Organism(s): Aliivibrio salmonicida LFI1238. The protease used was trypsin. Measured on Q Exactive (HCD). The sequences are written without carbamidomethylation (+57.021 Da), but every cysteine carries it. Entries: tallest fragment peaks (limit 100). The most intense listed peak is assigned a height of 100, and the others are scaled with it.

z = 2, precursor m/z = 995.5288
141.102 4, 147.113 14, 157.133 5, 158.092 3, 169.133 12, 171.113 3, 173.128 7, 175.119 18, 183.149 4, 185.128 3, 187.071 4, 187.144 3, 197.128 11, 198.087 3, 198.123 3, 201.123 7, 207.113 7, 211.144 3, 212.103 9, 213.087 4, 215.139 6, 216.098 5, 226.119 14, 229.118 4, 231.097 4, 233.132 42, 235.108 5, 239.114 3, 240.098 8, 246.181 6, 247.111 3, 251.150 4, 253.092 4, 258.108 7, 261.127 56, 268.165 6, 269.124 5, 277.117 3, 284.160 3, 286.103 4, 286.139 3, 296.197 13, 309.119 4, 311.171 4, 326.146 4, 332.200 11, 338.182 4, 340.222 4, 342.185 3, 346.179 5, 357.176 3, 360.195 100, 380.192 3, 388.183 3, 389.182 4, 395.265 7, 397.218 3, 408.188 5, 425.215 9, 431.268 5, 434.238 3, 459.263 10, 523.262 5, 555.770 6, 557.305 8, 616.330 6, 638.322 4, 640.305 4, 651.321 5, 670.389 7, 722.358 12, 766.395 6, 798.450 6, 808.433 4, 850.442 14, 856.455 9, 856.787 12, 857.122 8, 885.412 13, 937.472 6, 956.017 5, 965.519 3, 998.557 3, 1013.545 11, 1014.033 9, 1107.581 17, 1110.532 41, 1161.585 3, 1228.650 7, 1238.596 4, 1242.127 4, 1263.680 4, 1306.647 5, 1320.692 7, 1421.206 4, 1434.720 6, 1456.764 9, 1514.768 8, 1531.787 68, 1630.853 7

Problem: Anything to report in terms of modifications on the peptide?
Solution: Yes, it has oxidation on M1.

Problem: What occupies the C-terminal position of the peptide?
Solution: Arginine (R).

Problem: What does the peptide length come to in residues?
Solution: 19 residues in total.

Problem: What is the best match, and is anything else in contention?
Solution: M[+15.9949]IVVPNGGVIGSPITNYSR
Match probability: 0.99

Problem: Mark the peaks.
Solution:
158.09  y1-NH3
171.11  IG internal
175.12  y1
183.15  PI-CO internal
187.14  IT-CO internal
197.13  b2-CH4SO
198.09  TN-H2O internal
211.14  PI internal
212.10  PN internal
215.14  IT internal
216.10  TN internal
233.13  a2
261.13  b2
269.12  PNG internal
296.20  b3-CH4SO
311.17  VPN internal
326.15  PNGG internal
332.20  a3
342.19  b3-H2O
360.20  b3
395.27  b4-CH4SO
408.19  y3-NH3
425.22  y3
431.27  a4
459.26  b4
640.31  y5
766.40  y15^2
850.44  y7
856.46  y17-H2O^2
937.47  y8
1107.58  y10
1263.68  y12
1320.69  y13
1434.72  y14
1514.77  y15-NH3
1531.79  y15
1630.85  y16

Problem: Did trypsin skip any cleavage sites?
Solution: No, none.

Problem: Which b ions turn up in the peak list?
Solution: b2, b3 and b4.

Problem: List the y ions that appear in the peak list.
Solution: y1, y3, y5, y7, y8, y10, y12, y13, y14, y15 and y16.